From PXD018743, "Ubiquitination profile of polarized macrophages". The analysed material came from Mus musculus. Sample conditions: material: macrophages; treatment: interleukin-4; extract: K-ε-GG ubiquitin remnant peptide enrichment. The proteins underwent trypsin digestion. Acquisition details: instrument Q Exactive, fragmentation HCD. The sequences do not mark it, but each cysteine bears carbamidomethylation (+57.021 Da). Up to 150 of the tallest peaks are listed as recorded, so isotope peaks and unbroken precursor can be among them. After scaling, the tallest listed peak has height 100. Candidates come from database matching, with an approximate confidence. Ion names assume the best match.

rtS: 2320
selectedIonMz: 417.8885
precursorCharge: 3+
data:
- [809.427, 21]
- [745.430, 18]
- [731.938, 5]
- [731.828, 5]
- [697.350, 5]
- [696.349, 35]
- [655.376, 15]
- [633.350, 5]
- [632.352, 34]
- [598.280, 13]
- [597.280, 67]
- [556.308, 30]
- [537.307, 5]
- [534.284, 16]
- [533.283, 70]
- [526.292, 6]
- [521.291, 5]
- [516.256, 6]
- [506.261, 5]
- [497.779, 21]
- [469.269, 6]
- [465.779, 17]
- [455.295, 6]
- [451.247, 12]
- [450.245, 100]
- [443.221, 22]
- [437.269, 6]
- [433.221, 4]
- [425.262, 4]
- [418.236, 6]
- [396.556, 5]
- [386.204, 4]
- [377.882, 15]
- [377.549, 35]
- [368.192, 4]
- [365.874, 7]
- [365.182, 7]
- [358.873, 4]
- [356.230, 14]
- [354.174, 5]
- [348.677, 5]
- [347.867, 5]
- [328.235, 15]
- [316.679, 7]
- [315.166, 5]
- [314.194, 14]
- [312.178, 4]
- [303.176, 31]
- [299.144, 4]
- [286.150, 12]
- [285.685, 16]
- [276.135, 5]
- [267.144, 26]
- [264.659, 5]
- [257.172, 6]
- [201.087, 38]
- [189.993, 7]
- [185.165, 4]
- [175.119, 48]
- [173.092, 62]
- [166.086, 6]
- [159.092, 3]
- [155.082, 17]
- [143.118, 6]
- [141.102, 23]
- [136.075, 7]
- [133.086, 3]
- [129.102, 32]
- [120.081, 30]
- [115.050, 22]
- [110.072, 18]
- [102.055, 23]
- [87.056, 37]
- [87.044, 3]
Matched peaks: 175.119 y_1, 303.176 y_2, 450.245 y_3, 597.280 y_4, 299.144 y_4(2+), 696.349 y_5, 348.677 y_5(2+), 809.427 y_6, 526.292 y_7(2+), 201.087 b_2, 443.221 b_3, 556.308 b_4, 655.376 b_5, 286.150 y_2-NH3, 433.221 y_3-NH3, 533.283 y_4-CH4SO, 267.144 y_4-CH4SO(2+), 632.352 y_5-CH4SO, 316.679 y_5-CH4SO(2+), 745.430 y_6-CH4SO, 173.092 a_2, 396.556 prec-CH4SO(3+), 276.135 internal FQ, 328.235 internal K[+114.0429]L-CO, 356.230 internal K[+114.0429]L, 455.295 internal K[+114.0429]LV, 102.055 Imm-E, 120.081 Imm-F, 451.247 y_3 13C, 534.284 y_4-CH4SO 13C, 598.280 y_4 13C, 633.350 y_5-CH4SO 13C, 697.350 y_5 13C
Candidates:
* AEK[+114.0429]LVM[+15.9949]FQR (confident)
Mods: a diglycine remnant of ubiquitin on K3 and oxidation on M6 | Chemical formula: C54H90N16O16S | Calculated monoisotopic mass: 1250.6441 Da | Explained intensity: 66%